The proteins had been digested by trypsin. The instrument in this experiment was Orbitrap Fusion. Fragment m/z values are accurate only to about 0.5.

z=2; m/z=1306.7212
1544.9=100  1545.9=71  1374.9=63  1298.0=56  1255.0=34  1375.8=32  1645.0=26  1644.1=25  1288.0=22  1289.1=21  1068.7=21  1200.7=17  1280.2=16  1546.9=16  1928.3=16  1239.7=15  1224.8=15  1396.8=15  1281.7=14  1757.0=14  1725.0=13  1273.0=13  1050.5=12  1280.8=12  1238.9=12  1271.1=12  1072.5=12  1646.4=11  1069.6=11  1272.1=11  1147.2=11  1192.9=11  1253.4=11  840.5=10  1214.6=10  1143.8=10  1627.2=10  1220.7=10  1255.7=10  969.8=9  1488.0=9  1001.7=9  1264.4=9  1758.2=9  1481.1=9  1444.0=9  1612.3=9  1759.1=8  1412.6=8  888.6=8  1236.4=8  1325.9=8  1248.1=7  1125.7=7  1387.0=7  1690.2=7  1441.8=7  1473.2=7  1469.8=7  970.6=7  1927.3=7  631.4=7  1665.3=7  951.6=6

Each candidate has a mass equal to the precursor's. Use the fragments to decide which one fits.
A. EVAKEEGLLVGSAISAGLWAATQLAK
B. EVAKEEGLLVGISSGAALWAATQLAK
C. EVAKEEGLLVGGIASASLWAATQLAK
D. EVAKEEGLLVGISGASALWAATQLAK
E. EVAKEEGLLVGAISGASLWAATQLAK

Best fit: B
Matched fragment ions of the b and y series: 15 for A, 23 for B, 14 for C, 19 for D and 15 for E.

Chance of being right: 0.99
Marked peaks: 631.4 = y6; 888.6 = y8; 951.6 = b9-H2O; 969.8 = b9; 970.6 = b9 isotope; 1001.7 = y9; 1050.5 = b10-H2O; 1068.7 = b10; 1069.6 = b10 isotope; 1072.5 = y10; 1143.8 = y11; 1192.9 = y24 2+; 1200.7 = y12; 1220.7 = b12-H2O; 1238.9 = b12; 1288.0 = y13; 1289.1 = y13 isotope; 1298.0 = prec-H2O 2+; 1325.9 = b13; 1374.9 = y14; 1375.8 = y14 isotope; 1412.6 = b14; 1441.8 = a15; 1488.0 = y15; 1544.9 = y16; 1545.9 = y16 isotope; 1644.1 = y17; 1645.0 = y17 isotope; 1725.0 = b18; 1757.0 = y18; 1758.2 = y18 isotope; 1927.3 = y20